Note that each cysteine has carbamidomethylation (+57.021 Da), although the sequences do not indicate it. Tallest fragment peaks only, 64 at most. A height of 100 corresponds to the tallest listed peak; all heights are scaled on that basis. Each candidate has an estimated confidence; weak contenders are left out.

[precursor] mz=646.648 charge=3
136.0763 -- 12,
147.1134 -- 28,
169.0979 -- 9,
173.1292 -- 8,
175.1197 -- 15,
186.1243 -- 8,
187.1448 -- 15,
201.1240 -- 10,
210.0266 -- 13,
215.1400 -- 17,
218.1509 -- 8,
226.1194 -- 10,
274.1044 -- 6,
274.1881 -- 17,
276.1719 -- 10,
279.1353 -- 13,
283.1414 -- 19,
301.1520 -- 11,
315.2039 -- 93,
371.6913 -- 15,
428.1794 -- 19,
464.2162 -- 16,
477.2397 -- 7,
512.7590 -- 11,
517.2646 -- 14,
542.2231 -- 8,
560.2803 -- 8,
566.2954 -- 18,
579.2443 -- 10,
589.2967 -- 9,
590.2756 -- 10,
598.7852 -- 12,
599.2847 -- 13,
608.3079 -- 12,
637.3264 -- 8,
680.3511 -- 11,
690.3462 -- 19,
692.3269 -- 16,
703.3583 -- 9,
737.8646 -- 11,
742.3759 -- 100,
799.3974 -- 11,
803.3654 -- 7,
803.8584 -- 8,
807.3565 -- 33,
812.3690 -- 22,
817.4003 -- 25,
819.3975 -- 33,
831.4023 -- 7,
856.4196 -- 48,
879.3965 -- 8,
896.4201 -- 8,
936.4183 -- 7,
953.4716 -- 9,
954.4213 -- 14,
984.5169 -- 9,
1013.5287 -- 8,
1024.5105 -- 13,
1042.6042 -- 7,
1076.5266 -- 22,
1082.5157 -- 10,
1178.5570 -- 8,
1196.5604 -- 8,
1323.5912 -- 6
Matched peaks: 136.0763 -> Y immonium | 147.1134 -> y1 | 169.0979 -> int. PA | 186.1243 -> int. GK | 201.1240 -> y2-NH3 | 218.1509 -> y2 | 226.1194 -> int. PQ | 276.1719 -> int. FK | 283.1414 -> b3-H2O | 301.1520 -> b3 | 315.2039 -> y3 | 371.6913 -> y7²⁺ | 428.1794 -> int. PQSD | 464.2162 -> b4 | 517.2646 -> y5 | 566.2954 -> y10²⁺ | 579.2443 -> b5 | 589.2967 -> y15³⁺ | 590.2756 -> b10-NH3²⁺ | 598.7852 -> b10²⁺ | 599.2847 -> b10²⁺ M+1 | 608.3079 -> y16³⁺ | 680.3511 -> y12²⁺ | 692.3269 -> b6 | 737.8646 -> y13²⁺ | 742.3759 -> y7 | 803.3654 -> b14-H2O²⁺ | 803.8584 -> b14-NH3²⁺ | 807.3565 -> b7 | 812.3690 -> b14²⁺ | 819.3975 -> y14²⁺ | 856.4196 -> y8 | 896.4201 -> b16²⁺ | 936.4183 -> b8-H2O | 954.4213 -> b8 | 984.5169 -> y9 | 1082.5157 -> b9 | 1178.5570 -> b10-H2O | 1196.5604 -> b10
Candidates, best first:
1. DGKYDLDFKNPQSDPAK [99%]
PTMs: none
Theoretical neutral mass: 1936.9167 Da

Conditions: Digestion protease: trypsin. Instrument: Q Exactive (fragmentation by HCD).